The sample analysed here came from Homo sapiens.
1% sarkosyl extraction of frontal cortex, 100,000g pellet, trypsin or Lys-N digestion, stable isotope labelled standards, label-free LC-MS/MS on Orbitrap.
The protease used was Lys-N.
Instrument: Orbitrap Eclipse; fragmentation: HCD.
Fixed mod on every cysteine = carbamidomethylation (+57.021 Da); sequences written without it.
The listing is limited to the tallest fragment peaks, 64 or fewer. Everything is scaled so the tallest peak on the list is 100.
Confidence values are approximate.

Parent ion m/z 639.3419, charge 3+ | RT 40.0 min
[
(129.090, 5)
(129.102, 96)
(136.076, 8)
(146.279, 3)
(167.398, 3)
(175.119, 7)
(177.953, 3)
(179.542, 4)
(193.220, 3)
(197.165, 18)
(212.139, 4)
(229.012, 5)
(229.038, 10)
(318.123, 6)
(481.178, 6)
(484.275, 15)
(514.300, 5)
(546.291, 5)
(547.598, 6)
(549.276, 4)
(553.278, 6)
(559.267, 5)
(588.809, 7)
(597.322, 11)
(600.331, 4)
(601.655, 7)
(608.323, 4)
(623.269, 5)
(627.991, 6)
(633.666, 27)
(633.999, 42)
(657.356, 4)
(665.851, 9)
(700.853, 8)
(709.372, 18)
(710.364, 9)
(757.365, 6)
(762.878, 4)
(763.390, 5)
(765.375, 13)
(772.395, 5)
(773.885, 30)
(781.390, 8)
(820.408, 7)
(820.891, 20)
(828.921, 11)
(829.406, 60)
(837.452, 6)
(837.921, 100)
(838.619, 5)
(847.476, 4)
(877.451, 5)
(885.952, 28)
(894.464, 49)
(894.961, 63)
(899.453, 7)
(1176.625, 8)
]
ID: KIQESHPELRRVYFN (confident)
PTMs: none
Chemical formula: C86H134N26O24
Mass error: -1.3 ppm
Matched intensity: 62%
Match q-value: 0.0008
Source protein: Sideroflexin-1 (SFXN1, Q9H9B4)
Residues: 305-319
Order not shown by the fragments: P7-E8, L9-N15
Marked peaks: 136.08 is imm(Y), 484.28 is y7 2+, 588.81 is y9-NH3 2+, 597.32 is y9 2+, 633.67 is precursor-NH3 3+, 634.00 is precursor-NH3 3+ isotope, 665.85 is y10 2+, 700.85 is y11-NH3 2+, 709.37 is y11 2+, 765.38 is y12-NH3 2+, 773.89 is y12 2+, 828.92 is y13-H2O 2+, 829.41 is y13-NH3 2+, 837.45 is y6-NH3, 837.92 is y13 2+, 885.95 is y14-NH3 2+, 894.46 is y14 2+, 894.96 is y14 2+ isotope, 1176.63 is y9-NH3